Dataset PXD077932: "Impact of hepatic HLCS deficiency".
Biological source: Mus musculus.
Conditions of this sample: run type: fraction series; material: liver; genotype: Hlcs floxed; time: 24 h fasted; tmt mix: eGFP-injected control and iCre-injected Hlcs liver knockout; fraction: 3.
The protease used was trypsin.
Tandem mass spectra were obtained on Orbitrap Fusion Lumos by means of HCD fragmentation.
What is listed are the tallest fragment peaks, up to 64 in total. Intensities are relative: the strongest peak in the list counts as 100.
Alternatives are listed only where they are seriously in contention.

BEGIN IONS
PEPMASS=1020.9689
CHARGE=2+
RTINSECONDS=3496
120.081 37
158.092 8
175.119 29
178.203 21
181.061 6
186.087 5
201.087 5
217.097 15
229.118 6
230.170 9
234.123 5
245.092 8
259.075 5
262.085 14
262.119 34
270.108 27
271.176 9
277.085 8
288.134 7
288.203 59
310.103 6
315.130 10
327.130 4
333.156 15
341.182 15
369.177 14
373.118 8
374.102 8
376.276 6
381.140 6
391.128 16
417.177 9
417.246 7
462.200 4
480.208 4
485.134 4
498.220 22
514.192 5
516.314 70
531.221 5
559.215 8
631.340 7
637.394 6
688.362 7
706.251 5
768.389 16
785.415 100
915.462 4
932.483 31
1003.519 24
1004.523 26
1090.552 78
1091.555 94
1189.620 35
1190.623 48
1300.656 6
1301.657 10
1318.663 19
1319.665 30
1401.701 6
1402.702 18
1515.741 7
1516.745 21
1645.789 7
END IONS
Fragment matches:
* 175.119 = y1 +R
* 288.203 = y2 +I
* 417.246 = y3 +E
* 516.314 = y4 +V
* 631.340 = y5 +D
* 688.362 = y6 +G
* 785.415 = y7 +P
* 932.483 = y8 +F
* 1003.519 = y9 +A
* 1090.552 = y10 +S
* 1189.620 = y11 +V
* 1318.663 = y12 +E
* 262.119 = b2 +FN
* 333.156 = b3 +A
* 462.200 = b4 +E
* 158.092 = y1-NH3
* 271.176 = y2-NH3
* 768.389 = y7-NH3
* 915.462 = y8-NH3
* 1300.656 = y12-H2O
* 1401.701 = y13-CH4SO
* 1515.741 = y14-CH4SO
* 245.092 = b2-NH3
* 559.215 = b5-NH3
* 706.251 = b6-NH3
* 234.123 = a2
* 186.087 = internal NA
* 201.087 = internal AE
* 229.118 = internal EV
* 259.075 = internal M(+15.99)E-H2O
* 262.085 = internal NM(+15.99)
* 270.108 = internal PGD
* 277.085 = internal M(+15.99)E
* 315.130 = internal NAE
* 369.177 = internal PGDV
* 373.118 = internal ENM(+15.99)-H2O
* 391.128 = internal ENM(+15.99)
* 417.177 = internal FPGD
* 498.220 = internal PGDVE
* 120.081 = immonium F
* 1004.523 = y9 iso1
* 1091.555 = y10 iso1
* 1190.623 = y11 iso1
* 1301.657 = y12-H2O iso1
* 1319.665 = y12 iso1
Suggested sequence: FNAENM(+15.99)EVSAFPGDVEIR
Probability correct: 99%
Formula: C88H133N23O31S
Theoretical neutral mass: 2039.9259 Da
Precursor error: -1.3 ppm
Backbone bonds with an ion: 15 of 17
Source protein: Xylulose kinase (Xylb, Q3TNA1)
Protein positions: 407-424
Organism: Mus musculus